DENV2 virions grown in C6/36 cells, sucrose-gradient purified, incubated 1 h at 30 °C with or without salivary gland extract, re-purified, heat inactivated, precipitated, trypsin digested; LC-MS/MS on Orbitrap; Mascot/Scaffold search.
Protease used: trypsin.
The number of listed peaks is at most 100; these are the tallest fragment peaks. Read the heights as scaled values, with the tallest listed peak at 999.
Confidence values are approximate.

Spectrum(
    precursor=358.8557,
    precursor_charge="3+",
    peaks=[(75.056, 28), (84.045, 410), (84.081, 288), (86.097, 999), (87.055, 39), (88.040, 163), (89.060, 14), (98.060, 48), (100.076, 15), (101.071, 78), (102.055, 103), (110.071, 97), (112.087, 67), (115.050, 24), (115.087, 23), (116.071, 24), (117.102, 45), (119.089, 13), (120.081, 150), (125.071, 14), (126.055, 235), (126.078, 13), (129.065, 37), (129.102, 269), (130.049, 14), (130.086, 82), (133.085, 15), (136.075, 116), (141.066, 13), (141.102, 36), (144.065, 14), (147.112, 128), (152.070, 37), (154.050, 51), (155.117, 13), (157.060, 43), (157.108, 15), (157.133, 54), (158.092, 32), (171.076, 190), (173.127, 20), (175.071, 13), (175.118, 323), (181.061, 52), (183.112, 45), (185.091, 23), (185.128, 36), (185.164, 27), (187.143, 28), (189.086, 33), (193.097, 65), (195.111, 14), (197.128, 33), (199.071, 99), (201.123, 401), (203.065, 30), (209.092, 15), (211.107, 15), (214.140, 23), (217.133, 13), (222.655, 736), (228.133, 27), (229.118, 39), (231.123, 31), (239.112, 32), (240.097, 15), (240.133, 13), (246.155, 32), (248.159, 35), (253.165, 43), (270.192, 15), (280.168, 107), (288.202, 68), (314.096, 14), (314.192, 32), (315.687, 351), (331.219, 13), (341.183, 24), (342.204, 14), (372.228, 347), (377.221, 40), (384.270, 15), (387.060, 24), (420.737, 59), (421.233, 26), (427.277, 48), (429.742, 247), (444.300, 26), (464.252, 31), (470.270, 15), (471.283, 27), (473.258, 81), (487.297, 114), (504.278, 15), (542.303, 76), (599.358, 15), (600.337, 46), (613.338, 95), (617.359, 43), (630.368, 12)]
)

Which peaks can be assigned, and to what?
y1 at 175.118, y2 at 331.219, y3 at 444.300, y3++ at 222.655, y4++ at 280.168, y5 at 630.368, y5++ at 315.687, y6++ at 372.228, y7++ at 429.742, y8++ at 473.258, y1-H2O at 157.108, y1-NH3 at 158.092, y2-NH3 at 314.192, y3-NH3 at 427.277, y3-NH3++ at 214.140, y4-NH3 at 542.303, y5-NH3 at 613.338, y7-H2O++ at 420.737, y7-NH3++ at 421.233, y8-H2O++ at 464.252, b2-H2O at 199.071, b3-H2O at 314.096, a1 at 102.055, a2 at 189.086, internal-LA-CO at 157.133, internal-SD-CO at 175.071, internal-LA at 185.128, internal-DL-CO at 201.123, internal-SD at 203.065, internal-DL at 229.118, internal-LR at 270.192, immonium E-H2O at 84.045, immonium L/I at 86.097, immonium D at 88.040, immonium R-NH3 at 112.087

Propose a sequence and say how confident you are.
ESDLADLRR (prob. 99%)